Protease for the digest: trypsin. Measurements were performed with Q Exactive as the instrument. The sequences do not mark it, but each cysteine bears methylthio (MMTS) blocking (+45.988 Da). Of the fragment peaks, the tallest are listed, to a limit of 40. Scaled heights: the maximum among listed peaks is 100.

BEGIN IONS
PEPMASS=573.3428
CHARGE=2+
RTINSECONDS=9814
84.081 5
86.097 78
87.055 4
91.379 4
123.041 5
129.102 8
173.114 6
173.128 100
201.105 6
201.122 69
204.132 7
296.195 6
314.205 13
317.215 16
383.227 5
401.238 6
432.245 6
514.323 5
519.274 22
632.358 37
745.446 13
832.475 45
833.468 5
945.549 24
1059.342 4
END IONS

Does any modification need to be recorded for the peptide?
None.

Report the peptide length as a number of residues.
Number of residues: 11.

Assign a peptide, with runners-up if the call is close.
1) SLLSLLSDLGK | 0.99

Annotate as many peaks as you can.
84.08 (imm(K-NH3)) | 86.10 (imm(L/I)) | 129.10 (y1-H2O) | 173.13 (a2) | 201.12 (b2) | 204.13 (y2) | 296.20 (b3-H2O) | 314.21 (b3) | 317.22 (y3) | 383.23 (b4-H2O) | 401.24 (b4) | 432.25 (y4) | 514.32 (b5) | 519.27 (y5) | 632.36 (y6) | 745.45 (y7) | 832.48 (y8) | 945.55 (y9)

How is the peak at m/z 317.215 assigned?
The ion y3 accounts for m/z 317.215: the last 3 residues (LGK), charge 1+.

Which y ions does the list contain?
y2, y3, y4, y5, y6, y7, y8 and y9.

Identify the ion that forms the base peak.
Assignment for m/z 173.128: a2, i.e. the first 2 residues (SL), charge 1+, minus CO.